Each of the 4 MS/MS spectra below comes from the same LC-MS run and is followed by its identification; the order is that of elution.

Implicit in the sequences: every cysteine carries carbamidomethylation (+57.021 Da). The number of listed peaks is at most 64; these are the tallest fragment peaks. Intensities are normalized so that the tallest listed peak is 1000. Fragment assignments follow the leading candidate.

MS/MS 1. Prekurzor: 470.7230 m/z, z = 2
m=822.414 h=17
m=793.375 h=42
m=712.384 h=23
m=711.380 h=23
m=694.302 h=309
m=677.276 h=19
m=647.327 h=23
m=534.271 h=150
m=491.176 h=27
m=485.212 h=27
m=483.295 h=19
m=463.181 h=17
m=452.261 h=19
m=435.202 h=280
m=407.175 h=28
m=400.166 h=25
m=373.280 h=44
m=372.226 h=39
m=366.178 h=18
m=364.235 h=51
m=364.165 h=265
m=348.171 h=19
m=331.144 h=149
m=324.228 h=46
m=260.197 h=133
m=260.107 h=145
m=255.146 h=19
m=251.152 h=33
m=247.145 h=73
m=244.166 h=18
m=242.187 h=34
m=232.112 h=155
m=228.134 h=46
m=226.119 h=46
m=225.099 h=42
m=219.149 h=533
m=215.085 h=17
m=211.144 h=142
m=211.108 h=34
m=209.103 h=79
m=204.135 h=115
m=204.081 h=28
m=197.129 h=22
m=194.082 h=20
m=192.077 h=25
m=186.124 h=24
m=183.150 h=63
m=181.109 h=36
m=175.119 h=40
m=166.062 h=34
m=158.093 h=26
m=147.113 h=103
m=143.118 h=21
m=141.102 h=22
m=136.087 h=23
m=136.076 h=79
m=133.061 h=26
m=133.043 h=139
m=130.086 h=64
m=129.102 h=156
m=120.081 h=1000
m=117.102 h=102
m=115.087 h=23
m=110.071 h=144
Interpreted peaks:
m/z 147.113: y1
m/z 204.135: y2
m/z 364.165: y3
m/z 435.202: y4
m/z 534.271: y5
m/z 694.302: y6
m/z 793.375: y7
m/z 247.145: b2
m/z 407.175: b3
m/z 129.102: y1-H2O
m/z 130.086: y1-NH3
m/z 186.124: y2-H2O
m/z 677.276: y6-NH3
m/z 219.149: a2
m/z 232.112: int. VC-CO
m/z 260.107: int. VC
m/z 331.144: int. CVA
m/z 491.176: int. CVAC
m/z 120.081: imm(F)
m/z 133.043: imm(C(cam))
Peptide matches: {"FVCVACGK": "99%"}
Protein's organism: Homo sapiens

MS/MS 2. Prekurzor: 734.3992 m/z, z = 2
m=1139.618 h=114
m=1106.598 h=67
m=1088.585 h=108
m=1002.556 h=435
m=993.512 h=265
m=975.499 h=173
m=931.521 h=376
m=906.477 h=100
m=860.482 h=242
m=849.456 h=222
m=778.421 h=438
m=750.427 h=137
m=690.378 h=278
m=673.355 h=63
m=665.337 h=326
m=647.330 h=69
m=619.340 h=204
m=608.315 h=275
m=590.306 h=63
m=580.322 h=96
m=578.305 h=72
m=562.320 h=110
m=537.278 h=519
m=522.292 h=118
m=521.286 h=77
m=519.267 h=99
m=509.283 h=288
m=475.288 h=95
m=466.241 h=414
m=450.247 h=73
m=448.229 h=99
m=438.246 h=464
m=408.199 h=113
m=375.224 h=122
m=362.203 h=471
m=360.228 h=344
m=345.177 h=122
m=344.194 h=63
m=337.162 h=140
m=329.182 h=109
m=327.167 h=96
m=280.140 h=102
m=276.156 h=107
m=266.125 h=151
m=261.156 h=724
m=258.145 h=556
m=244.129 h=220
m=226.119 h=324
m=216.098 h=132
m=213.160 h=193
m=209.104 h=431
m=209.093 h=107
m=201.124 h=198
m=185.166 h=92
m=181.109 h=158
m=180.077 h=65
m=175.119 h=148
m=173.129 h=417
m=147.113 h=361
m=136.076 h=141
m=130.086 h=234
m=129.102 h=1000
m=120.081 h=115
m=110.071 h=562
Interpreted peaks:
m/z 147.113: y1
m/z 261.156: y2
m/z 362.203: y3
m/z 475.288: y4
m/z 562.320: y5
m/z 619.340: y6
m/z 690.378: y7
m/z 860.482: y9
m/z 931.521: y10
m/z 1002.556: y11
m/z 1139.618: y12
m/z 201.124: b2
m/z 258.145: b3
m/z 329.182: b4
m/z 466.241: b5
m/z 537.278: b6
m/z 608.315: b7
m/z 665.337: b8
m/z 778.421: b9
m/z 849.456: b10
m/z 906.477: b11
m/z 993.512: b12
m/z 1106.598: b13
m/z 129.102: y1-H2O
m/z 130.086: y1-NH3
m/z 244.129: y2-NH3
m/z 344.194: y3-H2O
m/z 345.177: y3-NH3
m/z 673.355: y7-NH3
m/z 448.229: b5-H2O
m/z 519.267: b6-H2O
m/z 590.306: b7-H2O
m/z 647.330: b8-H2O
m/z 975.499: b12-H2O
m/z 1088.585: b13-H2O
m/z 173.129: a2
m/z 438.246: a5
m/z 509.283: a6
m/z 580.322: a7
m/z 750.427: a9
m/z 181.109: int. AH-CO
m/z 209.104: int. AH
m/z 216.098: int. TN
m/z 266.125: int. GAH
m/z 280.140: int. AHA
m/z 337.162: int. GAHA
m/z 110.071: imm(H)
Peptide matches: {"SLGAHAAGIAGSLTNK": "99%"}
Protein's organism: Homo sapiens

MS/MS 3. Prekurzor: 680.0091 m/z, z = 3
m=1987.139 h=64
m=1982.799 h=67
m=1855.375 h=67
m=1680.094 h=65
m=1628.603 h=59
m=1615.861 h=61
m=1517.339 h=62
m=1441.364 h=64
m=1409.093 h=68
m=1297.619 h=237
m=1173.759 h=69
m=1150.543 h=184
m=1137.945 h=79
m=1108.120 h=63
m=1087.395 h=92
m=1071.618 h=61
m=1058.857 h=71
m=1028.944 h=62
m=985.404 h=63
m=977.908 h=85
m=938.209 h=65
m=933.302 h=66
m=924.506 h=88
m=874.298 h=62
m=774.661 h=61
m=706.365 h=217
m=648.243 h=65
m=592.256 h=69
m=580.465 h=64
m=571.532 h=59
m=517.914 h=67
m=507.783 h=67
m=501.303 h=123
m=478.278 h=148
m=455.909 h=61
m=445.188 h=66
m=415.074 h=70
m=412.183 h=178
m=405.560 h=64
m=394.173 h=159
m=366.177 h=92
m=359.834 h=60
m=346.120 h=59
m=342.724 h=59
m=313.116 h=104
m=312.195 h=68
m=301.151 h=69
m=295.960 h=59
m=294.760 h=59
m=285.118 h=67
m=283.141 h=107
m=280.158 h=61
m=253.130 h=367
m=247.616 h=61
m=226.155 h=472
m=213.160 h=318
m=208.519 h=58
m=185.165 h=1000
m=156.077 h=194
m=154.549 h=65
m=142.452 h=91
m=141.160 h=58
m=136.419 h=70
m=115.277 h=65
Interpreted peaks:
m/z 156.077: y1
m/z 253.130: y2
m/z 478.278: y4
m/z 706.365: y7
m/z 1150.543: y11
m/z 1297.619: y12
m/z 213.160: b2
m/z 185.165: a2
m/z 301.151: int. GGSV
m/z 346.120: int. GCQ
m/z 445.188: int. GCQV
Peptide matches: {"LVEGGSVVFGCQVGGNPKPH": "90%"}
Protein's organism: Homo sapiens

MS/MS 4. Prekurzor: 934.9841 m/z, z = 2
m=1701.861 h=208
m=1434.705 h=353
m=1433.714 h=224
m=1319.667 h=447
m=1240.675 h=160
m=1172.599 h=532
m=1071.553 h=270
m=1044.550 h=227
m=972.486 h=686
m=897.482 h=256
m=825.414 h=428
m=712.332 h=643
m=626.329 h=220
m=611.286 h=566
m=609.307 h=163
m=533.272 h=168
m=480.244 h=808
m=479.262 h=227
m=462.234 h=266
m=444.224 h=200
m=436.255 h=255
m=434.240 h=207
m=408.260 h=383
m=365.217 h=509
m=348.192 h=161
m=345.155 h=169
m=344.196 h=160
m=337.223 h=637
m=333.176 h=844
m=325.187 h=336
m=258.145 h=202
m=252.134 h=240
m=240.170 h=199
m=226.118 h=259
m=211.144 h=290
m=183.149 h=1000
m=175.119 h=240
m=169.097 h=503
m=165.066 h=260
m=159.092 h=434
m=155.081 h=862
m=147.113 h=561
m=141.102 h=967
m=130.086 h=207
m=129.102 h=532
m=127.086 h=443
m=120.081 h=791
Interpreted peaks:
m/z 147.113: y1
m/z 333.176: y3
m/z 480.244: y4
m/z 611.286: y5
m/z 712.332: y6
m/z 825.414: y7
m/z 972.486: y8
m/z 1071.553: y9
m/z 1172.599: y10
m/z 1319.667: y11
m/z 1433.714: y12
m/z 169.097: b2
m/z 226.118: b3
m/z 436.255: b5
m/z 897.482: b9
m/z 1044.550: b10
m/z 129.102: y1-H2O
m/z 130.086: y1-NH3
m/z 258.145: y2-H2O
m/z 462.234: y4-H2O
m/z 533.272: b6-NH3
m/z 1240.675: b12-H2O
m/z 141.102: a2
m/z 408.260: a5
m/z 127.086: int. PG-CO
m/z 155.081: int. PG
m/z 183.149: int. PI-CO
m/z 211.144: int. PI
m/z 252.134: int. PGP
m/z 325.187: int. PIN
m/z 348.192: int. FTV
m/z 365.217: int. PGPI
m/z 479.262: int. PGPIN
m/z 626.329: int. PGPINF
m/z 120.081: imm(F)
m/z 1434.705: y12 13C
Peptide matches: {"APGPINFTVFLTMFGEK": "99%"}

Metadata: The sample was taken from Homo sapiens. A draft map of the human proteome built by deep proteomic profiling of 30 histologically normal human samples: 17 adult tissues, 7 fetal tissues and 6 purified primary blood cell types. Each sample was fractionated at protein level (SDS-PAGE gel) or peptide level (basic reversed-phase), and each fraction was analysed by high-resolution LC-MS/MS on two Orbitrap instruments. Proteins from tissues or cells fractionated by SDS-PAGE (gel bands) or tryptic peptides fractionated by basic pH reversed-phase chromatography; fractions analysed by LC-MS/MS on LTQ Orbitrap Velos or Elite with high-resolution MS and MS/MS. The sample: clinical group: histologically normal; time: adult; material: heart; extract: basic reversed-phase peptide fractionation; method: basic reversed-phase fractionation, LTQ Orbitrap Elite; fraction: 21. Fragmentation | HCD.